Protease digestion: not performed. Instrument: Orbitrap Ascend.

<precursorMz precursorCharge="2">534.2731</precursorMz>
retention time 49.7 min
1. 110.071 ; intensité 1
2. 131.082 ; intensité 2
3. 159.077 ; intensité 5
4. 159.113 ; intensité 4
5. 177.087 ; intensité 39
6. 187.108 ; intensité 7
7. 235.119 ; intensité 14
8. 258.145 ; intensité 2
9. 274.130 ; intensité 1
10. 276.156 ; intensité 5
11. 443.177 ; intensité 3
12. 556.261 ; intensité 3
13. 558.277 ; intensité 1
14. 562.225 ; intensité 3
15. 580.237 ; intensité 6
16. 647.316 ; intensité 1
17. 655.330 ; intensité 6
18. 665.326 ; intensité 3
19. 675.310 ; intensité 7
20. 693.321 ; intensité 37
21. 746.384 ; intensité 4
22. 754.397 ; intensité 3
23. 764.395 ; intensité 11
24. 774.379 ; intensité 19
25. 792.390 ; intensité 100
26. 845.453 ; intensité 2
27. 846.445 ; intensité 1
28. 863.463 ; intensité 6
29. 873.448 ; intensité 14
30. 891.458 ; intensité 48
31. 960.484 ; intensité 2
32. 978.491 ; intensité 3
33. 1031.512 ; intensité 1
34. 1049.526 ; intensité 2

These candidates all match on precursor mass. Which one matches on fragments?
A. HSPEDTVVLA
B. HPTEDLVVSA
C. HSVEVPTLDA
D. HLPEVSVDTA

B

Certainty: 0.99
Marked peaks:
- 177.087: y(2)
- 276.156: y(3)
- 235.119: b(2)
- 580.237: b(5)
- 693.321: b(6)
- 792.390: b(7)
- 891.458: b(8)
- 978.491: b(9)
- 159.077: y(2)-H2O
- 258.145: y(3)-H2O
- 562.225: b(5)-H2O
- 675.310: b(6)-H2O
- 774.379: b(7)-H2O
- 873.448: b(8)-H2O
- 960.484: b(9)-H2O
- 665.326: a(6)
- 764.395: a(7)
- 863.463: a(8)
- 159.113: internal-VS-CO
- 187.108: internal-VS
- 443.177: internal-PTED
- 556.261: internal-PTEDL
- 655.330: internal-PTEDLV
- 110.071: immonium H